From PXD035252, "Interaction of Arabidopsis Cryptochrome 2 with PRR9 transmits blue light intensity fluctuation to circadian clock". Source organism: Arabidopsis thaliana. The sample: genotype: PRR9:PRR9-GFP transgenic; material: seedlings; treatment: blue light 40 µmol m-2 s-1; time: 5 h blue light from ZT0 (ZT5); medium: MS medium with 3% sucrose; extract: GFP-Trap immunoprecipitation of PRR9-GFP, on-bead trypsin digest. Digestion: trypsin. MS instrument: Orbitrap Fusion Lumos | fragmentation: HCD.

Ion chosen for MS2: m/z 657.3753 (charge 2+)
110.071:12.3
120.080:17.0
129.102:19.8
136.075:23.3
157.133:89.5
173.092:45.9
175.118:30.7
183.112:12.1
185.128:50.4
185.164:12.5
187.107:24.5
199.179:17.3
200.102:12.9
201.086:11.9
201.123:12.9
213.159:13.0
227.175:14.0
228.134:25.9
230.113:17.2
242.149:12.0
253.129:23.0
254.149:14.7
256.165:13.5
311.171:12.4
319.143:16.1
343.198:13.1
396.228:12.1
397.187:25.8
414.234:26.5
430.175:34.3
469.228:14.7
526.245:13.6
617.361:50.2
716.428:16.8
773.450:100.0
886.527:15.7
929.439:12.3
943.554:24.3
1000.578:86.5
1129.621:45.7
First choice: ALEGGLGVSLLER (0.99)
Precursor mass error: +0.7 ppm; Share of listed intensity explained: 59%; Bond coverage: 8 of 12; Residues whose order the peaks leave open: A1-L2, S9-E12
Ions assigned: 773.450 is y7 | 157.133 is a2 | 1000.578 is y10 | 185.128 is b2 | 617.361 is y5 | 1129.621 is y11 | 175.118 is y1 | 228.134 is internal GGL | 187.107 is internal VS | 943.554 is y9 | 199.179 is internal LL-CO | 716.428 is y6 | 886.527 is y8 | 227.175 is internal LL | 201.123 is internal SL | 183.112 is internal SL-H2O